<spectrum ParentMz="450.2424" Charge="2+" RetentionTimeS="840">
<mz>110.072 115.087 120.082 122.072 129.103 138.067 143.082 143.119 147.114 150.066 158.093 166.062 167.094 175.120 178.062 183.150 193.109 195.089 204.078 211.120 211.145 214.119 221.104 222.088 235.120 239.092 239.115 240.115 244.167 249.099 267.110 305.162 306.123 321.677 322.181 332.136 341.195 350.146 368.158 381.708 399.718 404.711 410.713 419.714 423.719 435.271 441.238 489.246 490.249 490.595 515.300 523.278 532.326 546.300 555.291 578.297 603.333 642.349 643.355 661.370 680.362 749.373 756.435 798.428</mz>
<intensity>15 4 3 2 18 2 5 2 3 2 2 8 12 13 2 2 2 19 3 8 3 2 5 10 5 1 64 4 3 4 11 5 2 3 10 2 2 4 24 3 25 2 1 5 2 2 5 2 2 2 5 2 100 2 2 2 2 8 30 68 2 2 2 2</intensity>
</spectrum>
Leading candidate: THEPIFR
Assignment confidence: 99%
Modifications: none
Molecular formula: C41H62N12O11
Mass error: +4.6 ppm
Intensity explained: 71%
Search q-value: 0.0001
Measured neutral mass: 898.470 Da
Assigned peaks:
mz,ion
110.072,Imm-H
120.082,Imm-F
158.093,y1-NH3
175.120,y1
183.150,internal PI-CO
211.120,a2
211.145,internal PI
221.104,b2-H2O
239.115,b2
249.099,internal HE-H2O
267.110,internal HE
305.162,y2-NH3
350.146,b3-H2O
368.158,b3
399.718,y6^2
435.271,y3
441.238,prec-H2O^2
515.300,y4-NH3
532.326,y4
578.297,b5
643.355,y5-H2O
661.370,y5
798.428,y6

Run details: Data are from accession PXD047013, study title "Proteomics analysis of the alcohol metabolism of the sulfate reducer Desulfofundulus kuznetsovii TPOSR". The biological source of the sample is Desulfofundulus sp. TPOSR. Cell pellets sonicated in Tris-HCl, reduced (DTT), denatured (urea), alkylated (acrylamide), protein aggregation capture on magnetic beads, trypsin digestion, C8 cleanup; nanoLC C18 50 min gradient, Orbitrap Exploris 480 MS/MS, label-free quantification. Conditions of this sample: strain: TPOSR (DSM 110707); genome: GCF_011393055.1; material: cells; treatment: lactate (20 mM) as electron donor; time: mid-exponential phase. The digest was prepared with trypsin. The peptide ions were fragmented by HCD; the mass spectrometer was Orbitrap Exploris 480.